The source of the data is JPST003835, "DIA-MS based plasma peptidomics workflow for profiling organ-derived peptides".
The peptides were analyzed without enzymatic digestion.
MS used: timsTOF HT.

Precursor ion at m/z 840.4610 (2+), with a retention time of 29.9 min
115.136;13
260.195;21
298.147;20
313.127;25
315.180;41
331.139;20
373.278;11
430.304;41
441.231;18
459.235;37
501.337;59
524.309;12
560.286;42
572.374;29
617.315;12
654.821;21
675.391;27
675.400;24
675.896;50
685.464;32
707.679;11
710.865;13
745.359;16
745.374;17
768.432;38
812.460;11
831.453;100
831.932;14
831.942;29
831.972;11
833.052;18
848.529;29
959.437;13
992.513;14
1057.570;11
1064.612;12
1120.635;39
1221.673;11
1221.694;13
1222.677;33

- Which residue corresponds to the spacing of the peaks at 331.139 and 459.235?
  Taking the difference yields 128.096, in agreement with lysine (K), residue mass 128.095.

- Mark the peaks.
  y2 +LK (260.195) | y3 +L (373.278) | y4 +G (430.304) | y5 +A (501.337) | y6 +A (572.374) | y7 +L (685.464) | y8 +Y (848.529) | y11 +GQS (1120.635) | y12 +T (1221.694) | y13 2+ +K (675.391) | y14 2+ +W (768.432) | b3 +GSW (331.139) | b4 +K (459.235) | b5 +T (560.286) | b6 +G (617.315) | b7 +Q (745.359) | b14 2+ (710.865) | b3-H2O (313.127) | b4-H2O (441.231) | parent-H2O 2+ (831.453) | parent-NH3 2+ (831.942) | internal WK (315.180)

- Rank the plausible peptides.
  GSWKTGQSYLAAGLLK [confident]